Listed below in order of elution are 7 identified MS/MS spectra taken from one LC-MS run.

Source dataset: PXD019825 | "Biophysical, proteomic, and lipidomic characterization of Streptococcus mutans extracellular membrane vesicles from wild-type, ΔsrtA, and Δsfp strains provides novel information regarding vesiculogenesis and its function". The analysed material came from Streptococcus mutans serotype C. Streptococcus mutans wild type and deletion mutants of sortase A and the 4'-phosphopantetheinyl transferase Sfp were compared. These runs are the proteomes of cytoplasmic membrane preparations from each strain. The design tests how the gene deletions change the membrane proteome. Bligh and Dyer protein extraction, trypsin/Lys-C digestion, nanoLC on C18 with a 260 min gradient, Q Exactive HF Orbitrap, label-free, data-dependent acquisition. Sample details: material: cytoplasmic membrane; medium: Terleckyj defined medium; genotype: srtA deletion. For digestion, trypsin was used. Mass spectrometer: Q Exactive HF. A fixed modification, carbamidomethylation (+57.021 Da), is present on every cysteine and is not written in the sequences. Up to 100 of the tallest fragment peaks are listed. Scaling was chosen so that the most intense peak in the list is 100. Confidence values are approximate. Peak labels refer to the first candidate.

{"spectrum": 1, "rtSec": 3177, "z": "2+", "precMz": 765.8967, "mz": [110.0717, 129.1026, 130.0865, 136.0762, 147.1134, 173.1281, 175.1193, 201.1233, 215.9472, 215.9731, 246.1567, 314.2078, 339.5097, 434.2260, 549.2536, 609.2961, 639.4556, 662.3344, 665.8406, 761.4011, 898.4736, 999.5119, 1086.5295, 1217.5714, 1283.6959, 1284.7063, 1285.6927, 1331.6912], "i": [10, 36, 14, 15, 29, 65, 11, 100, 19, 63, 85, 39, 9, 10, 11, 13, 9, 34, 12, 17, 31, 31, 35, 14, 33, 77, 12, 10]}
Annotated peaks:
110.0717  imm(H)
129.1026  y1-H2O
130.0865  y1-NH3
147.1134  y1
173.1281  a2
201.1233  b2
314.2078  b3
434.2260  y4
549.2536  y5
609.2961  y11++
662.3344  y6
665.8406  y12++
761.4011  y7
898.4736  y8
999.5119  y9
1086.5295  y10
1217.5714  y11
Suggested sequence: SILMSTHVLDSAEK
Match probability: 99%
PTMs: none
Elemental formula: C65H111N17O23S
Theoretical neutral mass: 1529.7759 Da

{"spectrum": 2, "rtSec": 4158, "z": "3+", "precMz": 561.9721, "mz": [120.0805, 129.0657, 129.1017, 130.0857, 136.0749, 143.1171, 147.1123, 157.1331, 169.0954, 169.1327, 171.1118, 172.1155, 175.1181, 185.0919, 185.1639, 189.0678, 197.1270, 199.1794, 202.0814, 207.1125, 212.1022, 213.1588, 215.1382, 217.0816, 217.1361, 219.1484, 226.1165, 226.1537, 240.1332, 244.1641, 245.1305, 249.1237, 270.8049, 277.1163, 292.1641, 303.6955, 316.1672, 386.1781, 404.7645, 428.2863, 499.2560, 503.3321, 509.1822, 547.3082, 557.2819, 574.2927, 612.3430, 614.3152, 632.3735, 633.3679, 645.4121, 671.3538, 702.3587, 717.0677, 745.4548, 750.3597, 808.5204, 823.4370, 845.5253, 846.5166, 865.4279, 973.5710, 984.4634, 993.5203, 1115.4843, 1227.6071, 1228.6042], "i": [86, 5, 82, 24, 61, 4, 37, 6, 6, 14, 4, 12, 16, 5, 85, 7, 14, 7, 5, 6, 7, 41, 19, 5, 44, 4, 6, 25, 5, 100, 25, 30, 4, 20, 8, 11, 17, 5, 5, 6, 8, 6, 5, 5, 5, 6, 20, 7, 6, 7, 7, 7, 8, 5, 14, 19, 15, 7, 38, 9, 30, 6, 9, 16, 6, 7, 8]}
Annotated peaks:
129.1017  y1-H2O
130.0857  y1-NH3
136.0749  imm(Y)
147.1123  y1
185.1639  a2
213.1588  b2
226.1537  y2-H2O
244.1641  y2
316.1672  internal-MIA
509.1822  internal-YESE
614.3152  y10++
702.3587  y6
865.4279  y7
993.5203  y8
1227.6071  y10
1228.6042  y10 iso1
Suggested sequence: VLMIAYKYESEIPK
Match probability: 99%
PTMs: none
Elemental formula: C79H126N16O22S
Theoretical neutral mass: 1682.8953 Da

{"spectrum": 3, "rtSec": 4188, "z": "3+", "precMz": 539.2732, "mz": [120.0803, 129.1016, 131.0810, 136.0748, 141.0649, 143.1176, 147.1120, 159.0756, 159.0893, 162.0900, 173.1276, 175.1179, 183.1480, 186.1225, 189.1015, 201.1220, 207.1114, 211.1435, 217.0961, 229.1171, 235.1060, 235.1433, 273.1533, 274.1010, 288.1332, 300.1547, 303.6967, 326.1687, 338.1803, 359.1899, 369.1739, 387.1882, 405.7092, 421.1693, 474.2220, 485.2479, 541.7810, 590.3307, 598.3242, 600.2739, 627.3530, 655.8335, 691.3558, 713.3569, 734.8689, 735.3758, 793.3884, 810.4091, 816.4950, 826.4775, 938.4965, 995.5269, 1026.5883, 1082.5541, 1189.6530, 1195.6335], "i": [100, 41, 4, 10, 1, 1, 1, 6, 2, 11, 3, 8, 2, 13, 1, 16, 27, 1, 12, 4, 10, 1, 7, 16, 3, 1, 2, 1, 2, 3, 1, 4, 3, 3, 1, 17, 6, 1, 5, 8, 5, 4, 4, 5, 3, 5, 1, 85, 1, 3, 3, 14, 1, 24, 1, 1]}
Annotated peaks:
120.0803  imm(F)
131.0810  internal-SA-CO
136.0748  imm(Y)
141.0649  internal-SA-H2O
159.0756  internal-SA
173.1276  internal-IS-CO
175.1179  y1
183.1480  internal-PL-CO
186.1225  internal-GK
201.1220  internal-IS
207.1114  a2
211.1435  internal-PL
217.0961  b2-H2O
229.1171  internal-DI
235.1060  b2
273.1533  internal-SGK
274.1010  internal-SAD
288.1332  b3-H2O
300.1547  internal-ADI
326.1687  internal-PLD
338.1803  y2
387.1882  internal-SADI
405.7092  y6++
421.1693  b4
485.2479  y3
541.7810  y9++
598.3242  y10++
600.2739  y4
655.8335  y11++
691.3558  y12++
713.3569  y5
734.8689  y13++
735.3758  y13++ iso1
793.3884  y6-NH3
810.4091  y6
938.4965  y7
995.5269  y8
1082.5541  y9
1195.6335  y10
Suggested sequence: FSADISGKPLDFYR
Match probability: 99%
PTMs: none
Elemental formula: C75H110N18O22
Theoretical neutral mass: 1614.8042 Da

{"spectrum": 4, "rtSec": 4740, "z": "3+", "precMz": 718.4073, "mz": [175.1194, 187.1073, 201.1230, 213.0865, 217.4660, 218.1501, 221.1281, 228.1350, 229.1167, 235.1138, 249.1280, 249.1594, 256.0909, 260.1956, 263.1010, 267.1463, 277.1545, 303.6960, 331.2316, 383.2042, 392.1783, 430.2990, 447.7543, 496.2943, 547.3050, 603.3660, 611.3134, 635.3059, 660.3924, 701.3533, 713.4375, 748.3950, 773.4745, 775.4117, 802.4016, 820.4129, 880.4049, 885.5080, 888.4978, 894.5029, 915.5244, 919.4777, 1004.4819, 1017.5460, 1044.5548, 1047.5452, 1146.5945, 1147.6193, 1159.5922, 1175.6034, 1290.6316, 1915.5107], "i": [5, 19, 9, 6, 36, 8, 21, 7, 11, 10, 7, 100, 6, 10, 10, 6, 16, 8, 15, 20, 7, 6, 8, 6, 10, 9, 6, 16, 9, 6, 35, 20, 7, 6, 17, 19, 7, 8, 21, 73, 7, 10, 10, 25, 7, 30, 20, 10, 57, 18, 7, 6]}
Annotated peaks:
260.1956  y2
331.2316  y3
447.7543  y8++
547.3050  y5
660.3924  y6
701.3533  b7-H2O
802.4016  b8-H2O
820.4129  b8
894.5029  y8
919.4777  b9
1047.5452  b10
1146.5945  b11
Suggested sequence: KGEYLGATVQVIPHITDALK
Match probability: 90%
PTMs: none
Elemental formula: C98H161N25O29
Theoretical neutral mass: 2152.1892 Da
Apparently also in the isolation window: FDGTEDAVETIIK, 2+, precursor 719.36. Ions: b2 263.1010, y5 603.3660, y7 773.4745, y8 888.4978, y9 1017.5460, y11 1175.6034, y12 1290.6316

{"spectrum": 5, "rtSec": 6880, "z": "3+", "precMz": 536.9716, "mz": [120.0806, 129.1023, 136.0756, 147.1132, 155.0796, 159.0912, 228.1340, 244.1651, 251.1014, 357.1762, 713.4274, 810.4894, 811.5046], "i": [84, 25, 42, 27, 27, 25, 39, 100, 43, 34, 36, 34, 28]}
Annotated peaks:
129.1023  y1-H2O
147.1132  y1
155.0796  internal-PG
159.0912  imm(W)
228.1340  b2
244.1651  y2
357.1762  b3
713.4274  y6
810.4894  y7
Suggested sequence: NLEILDTPGILWPK
Match probability: 90%
PTMs: none
Elemental formula: C76H121N17O21
Theoretical neutral mass: 1607.8923 Da

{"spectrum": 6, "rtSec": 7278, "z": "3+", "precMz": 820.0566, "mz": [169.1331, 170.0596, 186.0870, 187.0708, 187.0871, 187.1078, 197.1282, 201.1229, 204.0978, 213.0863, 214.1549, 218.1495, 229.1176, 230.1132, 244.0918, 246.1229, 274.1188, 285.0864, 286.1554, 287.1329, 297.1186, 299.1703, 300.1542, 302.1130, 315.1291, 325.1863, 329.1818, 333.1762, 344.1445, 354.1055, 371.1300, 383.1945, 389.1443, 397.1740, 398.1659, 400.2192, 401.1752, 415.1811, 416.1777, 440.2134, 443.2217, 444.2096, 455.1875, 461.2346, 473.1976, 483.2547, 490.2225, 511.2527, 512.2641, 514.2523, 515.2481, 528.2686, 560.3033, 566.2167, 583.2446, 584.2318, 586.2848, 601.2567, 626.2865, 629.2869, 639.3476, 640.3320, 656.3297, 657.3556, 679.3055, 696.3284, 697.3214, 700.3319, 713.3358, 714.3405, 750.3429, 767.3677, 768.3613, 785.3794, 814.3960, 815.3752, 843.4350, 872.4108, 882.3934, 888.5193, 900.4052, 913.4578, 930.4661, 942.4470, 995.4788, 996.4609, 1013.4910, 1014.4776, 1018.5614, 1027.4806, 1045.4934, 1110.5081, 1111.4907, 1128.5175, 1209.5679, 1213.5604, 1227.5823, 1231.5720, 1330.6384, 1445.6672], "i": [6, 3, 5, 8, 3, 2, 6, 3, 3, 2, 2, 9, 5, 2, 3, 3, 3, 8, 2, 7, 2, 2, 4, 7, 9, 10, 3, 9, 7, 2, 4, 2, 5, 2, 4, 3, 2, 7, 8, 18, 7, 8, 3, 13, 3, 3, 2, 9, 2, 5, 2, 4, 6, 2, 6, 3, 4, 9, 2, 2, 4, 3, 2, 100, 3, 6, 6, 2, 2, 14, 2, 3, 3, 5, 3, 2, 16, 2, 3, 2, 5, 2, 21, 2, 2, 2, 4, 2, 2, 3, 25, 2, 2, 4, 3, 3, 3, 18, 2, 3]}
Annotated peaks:
169.1331  internal-PV-CO
186.0870  internal-GQ
187.0708  b2
197.1282  internal-PV
201.1229  y2-NH3
218.1495  y2
229.1176  internal-DL
230.1132  internal-QT
244.0918  internal-QD
246.1229  internal-SW-CO
274.1188  internal-SW
286.1554  internal-VW
287.1329  a3
297.1186  b3-H2O
299.1703  internal-GQI
300.1542  internal-IAD
302.1130  internal-WD
315.1291  b3
325.1863  internal-PVQ
329.1818  y6++
333.1762  y3
344.1445  internal-DLD
389.1443  internal-WDS
398.1659  b4-H2O
400.2192  internal-TGQI
415.1811  internal-ADLD
416.1777  b4
440.2134  internal-PVQD
443.2217  y4-H2O
444.2096  y4-NH3
455.1875  b5-H2O
461.2346  y4
473.1976  b5
511.2527  internal-PVQDA
560.3033  y5
583.2446  b6-H2O
584.2318  b6-NH3
601.2567  b6
639.3476  y6-H2O
640.3320  y6-NH3
657.3556  y6
696.3284  b7-H2O
714.3405  b7
767.3677  b8-H2O
785.3794  b8
843.4350  y7
872.4108  a9
882.3934  b9-H2O
900.4052  b9
930.4661  y8
995.4788  b10-H2O
996.4609  b10-NH3
1013.4910  b10
1027.4806  y9-H2O
1045.4934  y9
1110.5081  b11-H2O
1111.4907  b11-NH3
1128.5175  b11
1209.5679  b12-H2O
1213.5604  y10-H2O
1227.5823  b12
1231.5720  y10
1330.6384  y11
1445.6672  y12
Suggested sequence: DAQTGQIADLDVWDSWPVQDAK
Match probability: 99%
PTMs: none
Elemental formula: C108H160N28O38
Theoretical neutral mass: 2457.1448 Da

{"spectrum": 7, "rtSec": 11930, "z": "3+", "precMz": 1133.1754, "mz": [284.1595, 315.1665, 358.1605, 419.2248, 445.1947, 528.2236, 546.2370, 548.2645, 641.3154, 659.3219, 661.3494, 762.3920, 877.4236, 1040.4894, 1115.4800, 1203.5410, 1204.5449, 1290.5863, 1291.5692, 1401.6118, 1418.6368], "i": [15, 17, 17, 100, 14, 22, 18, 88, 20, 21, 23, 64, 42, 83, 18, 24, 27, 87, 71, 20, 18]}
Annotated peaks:
284.1595  b3-H2O
315.1665  y3-NH3
358.1605  internal-IED
419.2248  y4
528.2236  b5-H2O
546.2370  b5
548.2645  y5
641.3154  b6-H2O
659.3219  b6
661.3494  y6
762.3920  y7
877.4236  y8
1040.4894  y9
1115.4800  b10-NH3
1203.5410  y10
1204.5449  y10 iso1
1290.5863  y11
1401.6118  y12-NH3
1418.6368  y12
Suggested sequence: TSIEDLIDNMLAAMDTNMQSYYDTIESQGK
Match probability: 90%
PTMs: none
Elemental formula: C142H225N35O55S3
Theoretical neutral mass: 3396.5047 Da